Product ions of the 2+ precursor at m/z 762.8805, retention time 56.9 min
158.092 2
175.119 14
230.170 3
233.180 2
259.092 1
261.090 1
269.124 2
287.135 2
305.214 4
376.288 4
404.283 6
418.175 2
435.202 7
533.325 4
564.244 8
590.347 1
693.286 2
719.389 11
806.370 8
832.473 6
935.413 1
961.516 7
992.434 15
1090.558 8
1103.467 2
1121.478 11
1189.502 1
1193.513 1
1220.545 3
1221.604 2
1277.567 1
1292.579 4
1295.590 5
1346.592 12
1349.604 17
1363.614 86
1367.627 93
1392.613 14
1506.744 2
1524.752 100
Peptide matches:
  (+304.21)-VEGELEEMER 99%
Precursor mass error: +0.2 ppm
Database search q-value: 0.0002
Taxon: Rattus norvegicus
Peak labels: p (1524.752), y8 (992.434), y1 (175.119), b4 (719.389), y9 (1121.478), y6 (806.370), y4 (564.244), b7 (1090.558), y3 (435.202), b6 (961.516), b1 (404.283), b5 (832.473), a1 (376.288), tag ion (305.214), b2 (533.325), y5 (693.286), b8 (1221.604), y3-17 (418.175), y1-17 (158.092), y2-17 (287.135), y9-18 (1103.467), y7 (935.413), b3 (590.347)

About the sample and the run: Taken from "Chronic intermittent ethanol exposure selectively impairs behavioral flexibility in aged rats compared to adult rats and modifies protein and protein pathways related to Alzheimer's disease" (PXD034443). Organism(s): Rattus norvegicus. Digestion enzyme: trypsin. Instrument of acquisition: Q Exactive HF.